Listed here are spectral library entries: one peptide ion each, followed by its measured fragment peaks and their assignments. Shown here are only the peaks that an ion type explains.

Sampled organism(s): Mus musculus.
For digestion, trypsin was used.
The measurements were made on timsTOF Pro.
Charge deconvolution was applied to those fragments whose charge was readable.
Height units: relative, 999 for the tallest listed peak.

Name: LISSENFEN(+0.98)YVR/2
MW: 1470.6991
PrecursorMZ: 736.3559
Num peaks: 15
199.178 59 a2
437.244 154 y3
552.273 159 y4
570.744 31 y9-H2O^2+
644.321 32 b6
681.314 185 y5
828.390 247 y6
925.412 69 y7-NH3
942.429 325 y7
1071.475 164 y8
1158.505 209 y9
1227.527 39 y10-H2O
1245.534 999 y10
1340.623 43 y11-H2O
1358.616 62 y11
Certainty: 0.99

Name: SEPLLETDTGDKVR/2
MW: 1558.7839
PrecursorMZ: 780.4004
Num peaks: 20
211.144 48 internal PL
257.159 57 y2-NH3
402.277 180 y3
409.207 87 b4-H2O
453.270 57 internal EPLL
540.304 139 b5
574.336 43 y5
614.828 52 y11-H2O^2+
623.831 46 y11^2+
669.345 39 b6
675.370 210 y6
727.871 47 y13-H2O^2+
770.381 47 b7
891.458 176 y8
1002.486 112 y9-H2O
1020.494 686 y9
1115.575 52 y10-H2O
1133.584 98 y10
1343.715 999 y12
1559.790 297 parent
Certainty: 0.99

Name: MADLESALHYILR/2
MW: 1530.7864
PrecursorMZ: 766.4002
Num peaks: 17
318.108 108 b3
413.191 111 b4-H2O
445.191 103 internal DLES
564.343 319 y4
607.851 321 y10^2+
700.891 330 y12^2+
701.416 875 y5
718.302 249 b7
757.401 120 parent-H2O^2+
814.490 791 y6
885.525 339 y7
886.530 342 y7 isotope
954.556 111 y8-H2O
955.530 164 y8-NH3
972.568 999 y8
1101.619 274 y9
1329.727 144 y11
Certainty: 0.99